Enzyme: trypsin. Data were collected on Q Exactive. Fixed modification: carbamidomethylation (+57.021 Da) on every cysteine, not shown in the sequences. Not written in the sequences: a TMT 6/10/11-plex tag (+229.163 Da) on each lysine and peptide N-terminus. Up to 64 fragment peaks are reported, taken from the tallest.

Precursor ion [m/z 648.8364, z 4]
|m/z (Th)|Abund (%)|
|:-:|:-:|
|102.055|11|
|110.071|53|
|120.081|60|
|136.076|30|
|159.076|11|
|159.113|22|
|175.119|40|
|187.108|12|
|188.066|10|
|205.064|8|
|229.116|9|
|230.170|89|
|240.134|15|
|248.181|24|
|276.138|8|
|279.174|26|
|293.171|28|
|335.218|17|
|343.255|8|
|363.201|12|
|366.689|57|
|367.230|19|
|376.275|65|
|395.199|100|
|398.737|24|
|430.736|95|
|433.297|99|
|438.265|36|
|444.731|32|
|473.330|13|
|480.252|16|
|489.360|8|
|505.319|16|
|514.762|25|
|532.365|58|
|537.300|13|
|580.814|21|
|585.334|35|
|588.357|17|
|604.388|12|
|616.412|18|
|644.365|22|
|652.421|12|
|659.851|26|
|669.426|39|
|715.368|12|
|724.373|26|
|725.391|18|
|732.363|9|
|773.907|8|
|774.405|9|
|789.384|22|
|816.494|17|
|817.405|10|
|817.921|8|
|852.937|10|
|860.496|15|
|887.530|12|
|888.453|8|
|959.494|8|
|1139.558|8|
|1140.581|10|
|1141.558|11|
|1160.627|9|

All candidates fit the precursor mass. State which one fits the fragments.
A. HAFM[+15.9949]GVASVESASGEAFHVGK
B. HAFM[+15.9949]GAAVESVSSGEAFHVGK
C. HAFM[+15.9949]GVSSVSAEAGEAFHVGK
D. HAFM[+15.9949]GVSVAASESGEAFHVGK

A, HAFM[+15.9949]GVASVESASGEAFHVGK.

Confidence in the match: almost certain, 99%
Fragment assignments: y1 (376.275) | y2 (433.297) | y3 (532.365) | y4 (669.426) | y4^2 (335.218) | y5 (816.494) | y6 (887.530) | y8^2 (537.300) | y9 (1160.627) | y9^2 (580.814) | y11^2 (659.851) | y12^2 (724.373) | y13^2 (773.907) | y15^2 (852.937) | b1 (367.230) | b2 (438.265) | b3 (585.334) | b3^2 (293.171) | b4 (732.363) | b4^2 (366.689) | b5 (789.384) | b5^2 (395.199) | b6 (888.453) | b6^2 (444.731) | b7 (959.494) | b7^2 (480.252) | y12-H2O^2 (715.368) | b5-CH4SO (725.391) | b8-H2O^2 (514.762) | int AS (159.076) | int SV-CO (159.113) | int SV (187.108) | int M[+15.9949]G (205.064) | int VE (229.116) | immonium E (102.055) | immonium H (110.071) | immonium F (120.081) | tag ion (230.170) | y13^2 iso1 (774.405)